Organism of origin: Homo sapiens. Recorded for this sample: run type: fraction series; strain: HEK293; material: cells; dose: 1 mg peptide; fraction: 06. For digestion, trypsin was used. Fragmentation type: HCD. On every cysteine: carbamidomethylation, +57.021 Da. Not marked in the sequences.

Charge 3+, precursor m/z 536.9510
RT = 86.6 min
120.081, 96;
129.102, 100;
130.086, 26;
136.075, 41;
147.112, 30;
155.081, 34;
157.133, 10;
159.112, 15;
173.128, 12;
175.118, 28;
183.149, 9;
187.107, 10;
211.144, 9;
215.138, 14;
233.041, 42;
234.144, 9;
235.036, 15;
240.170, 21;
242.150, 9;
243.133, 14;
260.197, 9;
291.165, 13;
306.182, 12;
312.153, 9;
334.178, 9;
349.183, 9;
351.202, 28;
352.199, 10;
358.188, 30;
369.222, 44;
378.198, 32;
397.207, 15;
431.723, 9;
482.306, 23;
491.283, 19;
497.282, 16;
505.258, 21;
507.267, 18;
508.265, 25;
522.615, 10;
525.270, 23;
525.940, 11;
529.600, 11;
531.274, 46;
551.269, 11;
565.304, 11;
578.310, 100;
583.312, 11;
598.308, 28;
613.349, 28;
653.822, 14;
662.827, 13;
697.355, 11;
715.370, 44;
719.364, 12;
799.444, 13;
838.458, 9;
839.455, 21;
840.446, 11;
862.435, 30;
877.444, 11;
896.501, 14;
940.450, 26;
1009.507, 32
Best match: [Carbamyl]-KLESVFFHSLSGSK - 99%
Elemental formula: C73H113N19O22 | Monoisotopic mass: 1607.8308 Da | Intensity explained: 59% | Backbone bonds with an ion: 12 of 13 | From protein: Serum response factor-binding protein 1 (SRFBP1, Q8NEF9) | Precursor neutral mass: 1607.831 Da
Fragment ions:
* 147.112 = y1 +K
* 234.144 = y2 +S
* 291.165 = y3 +G
* 378.198 = y4 +S
* 491.283 = y5 +L
* 578.310 = y6 +S
* 715.370 = y7 +H
* 358.188 = y7(2+)
* 862.435 = y8 +F
* 431.723 = y8(2+)
* 1009.507 = y9 +F
* 505.258 = y9(2+)
* 598.308 = y11(2+) +SV
* 662.827 = y12(2+) +E
* 719.364 = y13(2+) +L
* 129.102 = y1-H2O
* 130.086 = y1-NH3
* 697.355 = y7-H2O
* 349.183 = y7-H2O(2+)
* 653.822 = y12-H2O(2+)
* 397.207 = b3-NH3
* 583.312 = b5-NH3
* 877.444 = b7-NH3
* 507.267 = b8-H2O(2+)
* 551.269 = b9-NH3(2+)
* 531.274 = p-NH3(3+)
* 159.112 = int(SV-CO)
* 187.107 = int(SV)
* 215.138 = int(LE-CO)
* 243.133 = int(LE)
* 334.178 = int(SVF)
* 120.081 = imm(F)